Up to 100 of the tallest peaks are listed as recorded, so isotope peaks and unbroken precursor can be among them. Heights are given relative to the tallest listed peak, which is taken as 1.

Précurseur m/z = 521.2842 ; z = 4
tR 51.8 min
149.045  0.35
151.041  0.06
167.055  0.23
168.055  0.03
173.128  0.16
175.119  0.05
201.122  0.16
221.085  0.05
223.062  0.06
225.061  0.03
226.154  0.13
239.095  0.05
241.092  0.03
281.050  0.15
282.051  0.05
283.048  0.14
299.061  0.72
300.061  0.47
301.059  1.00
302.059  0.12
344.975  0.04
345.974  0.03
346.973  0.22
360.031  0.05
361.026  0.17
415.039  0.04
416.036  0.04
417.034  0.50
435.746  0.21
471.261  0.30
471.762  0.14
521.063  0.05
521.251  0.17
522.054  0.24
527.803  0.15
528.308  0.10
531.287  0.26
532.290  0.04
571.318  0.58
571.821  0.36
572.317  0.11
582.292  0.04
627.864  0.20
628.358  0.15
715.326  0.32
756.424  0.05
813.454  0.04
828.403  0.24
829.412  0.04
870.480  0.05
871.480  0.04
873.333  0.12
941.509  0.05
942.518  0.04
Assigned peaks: y1 at 175.119, y9++ at 435.746, y10++ at 471.261, y10++ 13C at 471.762, y11++ at 527.803, y11++ 13C at 528.308, y5 at 531.287, y5 13C at 532.290, b11++ at 571.318, b11++ 13C at 571.821, b11++ 13C2 at 572.317, b6-H2O at 582.292, y13++ at 627.864, b7 at 715.326, y7 at 756.424, y8 at 813.454, b8 at 828.403, b8 13C at 829.412, y9 at 870.480, y9 13C at 871.480, b9 at 941.509, b9 13C at 942.518
Assignment: KAN[+0.9840]GLDDLLSLAGGPKPASTR
Certainty: more likely than not
Precursor neutral mass: 2081.108 Da

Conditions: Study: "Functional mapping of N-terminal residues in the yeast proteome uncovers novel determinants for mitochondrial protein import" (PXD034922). The sample was obtained from Saccharomyces cerevisiae. Sample details: strain: BY4741; material: cells; genotype: ARD1-protein A tagged; treatment: bait Ard1p (NatA); extract: IgG affinity purification of translating ribosomes (sel-TRAP). Proteins were digested with trypsin. These are HCD spectra acquired on Q Exactive.